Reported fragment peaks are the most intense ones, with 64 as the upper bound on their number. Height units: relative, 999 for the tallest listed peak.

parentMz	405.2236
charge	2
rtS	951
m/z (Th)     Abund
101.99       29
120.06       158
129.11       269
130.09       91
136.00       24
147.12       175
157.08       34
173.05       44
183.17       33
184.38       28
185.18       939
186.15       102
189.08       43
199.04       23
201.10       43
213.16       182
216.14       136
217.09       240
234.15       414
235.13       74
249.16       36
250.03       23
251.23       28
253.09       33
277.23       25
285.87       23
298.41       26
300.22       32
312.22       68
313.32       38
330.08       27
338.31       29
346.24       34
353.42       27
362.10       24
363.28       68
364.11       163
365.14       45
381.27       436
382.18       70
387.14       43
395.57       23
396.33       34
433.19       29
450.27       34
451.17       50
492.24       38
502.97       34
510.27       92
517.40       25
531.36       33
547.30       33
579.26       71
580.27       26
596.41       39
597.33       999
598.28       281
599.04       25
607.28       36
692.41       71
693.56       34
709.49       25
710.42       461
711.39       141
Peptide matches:
1. VLSEFSK (99%)
Mods: none | From protein: Large ribosomal subunit protein uL10 (rplJ, B8I5N0) | Organism: Ruminiclostridium cellulolyticum | Order not fixed by the main ion series: none
Fragment assignments: y5 597.33 | a2 185.18 | y6 710.42 | y3 381.27 | y2 234.15 | y5 isotope 598.28 | y1-H2O 129.11 | y2-NH3 217.09 | b2 213.16 | y1 147.12 | y3-NH3 364.11 | F immonium 120.06 | y6 isotope 711.39 | y2-H2O 216.14 | y4 510.27 | y5-H2O 579.26 | y6-H2O 692.41 | y3 isotope 382.18 | y3-NH3 isotope 365.14 | y4-H2O 492.24 | y6-H2O isotope 693.56 | b3 300.22

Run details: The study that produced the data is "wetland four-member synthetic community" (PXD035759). Sample details: organism: Ruminiclostridium cellulolyticum + Desulfovibrio vulgaris + Methanospirillum hungatei + Methanosaeta concilii; strain: H10 + Hildenborough + JF-1 + GP6; material: cells (quad-culture cell pellet); medium: modified VM medium with 10 g/L cellulose. The proteins had been digested by trypsin. For these measurements the instrument was LTQ Orbitrap Elite and fragmentation was done by HCD. Low-resolution MS/MS; allow 0.5 m/z on fragment masses.